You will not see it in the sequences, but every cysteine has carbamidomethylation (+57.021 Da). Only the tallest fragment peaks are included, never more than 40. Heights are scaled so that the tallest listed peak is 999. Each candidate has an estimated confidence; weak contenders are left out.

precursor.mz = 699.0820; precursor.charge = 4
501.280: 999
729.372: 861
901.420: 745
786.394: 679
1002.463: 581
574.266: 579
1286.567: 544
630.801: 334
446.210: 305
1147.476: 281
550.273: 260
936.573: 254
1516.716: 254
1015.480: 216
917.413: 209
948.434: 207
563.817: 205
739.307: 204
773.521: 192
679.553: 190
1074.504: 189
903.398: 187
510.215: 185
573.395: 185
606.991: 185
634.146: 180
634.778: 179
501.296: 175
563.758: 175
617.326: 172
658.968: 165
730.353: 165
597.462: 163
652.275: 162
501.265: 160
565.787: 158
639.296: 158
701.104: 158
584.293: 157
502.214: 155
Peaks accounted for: 446.210 (b4), 501.280 (y4), 563.758 (y11-H2O²⁺), 574.266 (b6), 729.372 (y6), 786.394 (y7), 901.420 (y8), 1002.463 (y9), 1074.504 (y20²⁺), 1286.567 (y12-H2O), 1516.716 (y14)
Assignment: NMVTGAAQM[+15.9949]DGAILVCAATDGPMPQTR isolated at M+1, fair

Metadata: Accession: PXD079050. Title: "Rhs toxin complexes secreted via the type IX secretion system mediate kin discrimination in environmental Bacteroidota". Origin (species): Chryseobacterium nematophagum. Peptides were produced with trypsin as the protease. Recorded on timsTOF HT.